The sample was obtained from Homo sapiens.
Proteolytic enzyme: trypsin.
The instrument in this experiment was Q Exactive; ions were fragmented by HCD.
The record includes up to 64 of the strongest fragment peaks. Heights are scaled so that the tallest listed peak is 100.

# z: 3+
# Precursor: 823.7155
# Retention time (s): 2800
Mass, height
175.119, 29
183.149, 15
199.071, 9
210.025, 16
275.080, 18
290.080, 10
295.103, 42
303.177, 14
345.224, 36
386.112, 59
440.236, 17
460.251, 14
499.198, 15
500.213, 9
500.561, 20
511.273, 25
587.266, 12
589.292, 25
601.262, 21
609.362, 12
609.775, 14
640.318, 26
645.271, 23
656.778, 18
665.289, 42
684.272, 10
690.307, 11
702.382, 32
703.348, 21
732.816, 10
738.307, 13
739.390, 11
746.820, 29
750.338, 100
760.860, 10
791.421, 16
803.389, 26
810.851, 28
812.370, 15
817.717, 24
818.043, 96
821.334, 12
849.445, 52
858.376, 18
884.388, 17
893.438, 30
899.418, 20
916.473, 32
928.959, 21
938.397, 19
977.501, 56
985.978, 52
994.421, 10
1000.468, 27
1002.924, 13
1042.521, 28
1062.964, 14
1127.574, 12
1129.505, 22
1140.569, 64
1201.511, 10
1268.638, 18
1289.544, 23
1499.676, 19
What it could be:
* D[Dehydrated]C[Carbamidomethyl]QLNAHKDHQYQFLEDAVR, 0.90
PTMs: dehydration on D1 and carbamidomethylation on C2
Matched intensity: 57%
Bonds covered: 16 of 19
Species: Homo sapiens
Order taken from the database: D1-Q3, A18-V19
Matched peaks: prec-NH3³⁺ (818.043) | y9 (1140.569) | b3 (386.112) | y8 (977.501) | y16²⁺ (985.978) | y7 (849.445) | b11²⁺ (665.289) | y3 (345.224) | y6 (702.382) | y14²⁺ (893.438) | y1 (175.119) | b12²⁺ (746.820) | b13²⁺ (810.851) | y17²⁺ (1042.521) | y5 (589.292) | prec-H2O³⁺ (817.717) | y15²⁺ (928.959) | b10²⁺ (601.262) | y11²⁺ (703.348) | y10 (1268.638) | b11-NH3²⁺ (656.778) | b14²⁺ (884.388) | b4 (499.198) | y4 (460.251) | b17²⁺ (1062.964) | b12-NH3²⁺ (738.307) | b7 (821.334) | b10 (1201.511) | b6 (684.272) | y12²⁺ (760.860)